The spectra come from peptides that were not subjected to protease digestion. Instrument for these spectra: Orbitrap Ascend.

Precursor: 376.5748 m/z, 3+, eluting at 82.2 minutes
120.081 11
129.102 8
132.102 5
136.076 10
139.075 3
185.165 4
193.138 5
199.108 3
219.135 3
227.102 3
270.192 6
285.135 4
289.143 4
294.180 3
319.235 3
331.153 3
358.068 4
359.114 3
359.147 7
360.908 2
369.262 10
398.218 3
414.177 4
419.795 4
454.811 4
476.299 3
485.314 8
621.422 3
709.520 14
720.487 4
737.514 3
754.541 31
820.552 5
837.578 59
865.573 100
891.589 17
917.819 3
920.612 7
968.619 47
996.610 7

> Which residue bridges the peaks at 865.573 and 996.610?
Gap: 131.037 | Match: methionine (M) | Residue mass: 131.040

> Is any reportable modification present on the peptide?
Nope.

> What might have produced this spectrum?
* IRIRVVQML [0.99]

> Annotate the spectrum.
865.573 = b7+; 837.578 = a7+; 968.619 = a8+; 709.520 = a6+; 369.262 = b6++; 996.610 = b8+; 270.192 = b2+; 132.102 = y1+; 720.487 = b6-NH3+; 621.422 = b5-NH3+; 737.514 = b6+

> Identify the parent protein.
DNA-dependent protein kinase catalytic subunit (PRKDC, P78527), residues 851 to 859.

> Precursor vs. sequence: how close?
The mass error is +1.5 ppm, as the calculated m/z is 376.5742.

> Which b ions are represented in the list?
b2, b6, b7 and b8.